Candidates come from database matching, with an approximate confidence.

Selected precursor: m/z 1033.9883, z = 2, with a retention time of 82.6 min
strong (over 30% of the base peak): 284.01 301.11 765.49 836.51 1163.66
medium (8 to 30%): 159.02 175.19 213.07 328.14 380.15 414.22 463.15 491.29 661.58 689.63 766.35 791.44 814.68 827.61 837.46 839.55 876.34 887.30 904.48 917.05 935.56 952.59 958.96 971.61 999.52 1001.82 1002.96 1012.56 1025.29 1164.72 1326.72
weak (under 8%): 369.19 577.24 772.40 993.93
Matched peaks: 175.19 (y_1), 765.49 (y_7), 836.51 (y_8), 935.56 (y_9), 1163.66 (y_11), 1326.72 (y_12), 827.61 (y_15^2+), 301.11 (b_2), 414.22 (b_3), 904.48 (b_7), 887.30 (b_7-NH3), 1025.29 (precursor-H2O^2+), 766.35 (y_7 isotope), 837.46 (y_8 isotope), 1164.72 (y_11 isotope)
Suggested sequence: WNLPDDYPMVAPSYAATR
Probability: 0.99
Modifications: none; Calculated mass: 2065.9568 Da; Order taken from the database: W1-N2, P4-D6, P8-M9, P12-T17

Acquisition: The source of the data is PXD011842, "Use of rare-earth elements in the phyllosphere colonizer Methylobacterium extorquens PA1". The sample under study is from Methylorubrum extorquens PA1. Protein cleavage by trypsin. Note that the data were acquired on Orbitrap Fusion with HCD fragmentation. Expect fragment mass errors of up to 0.5 m/z.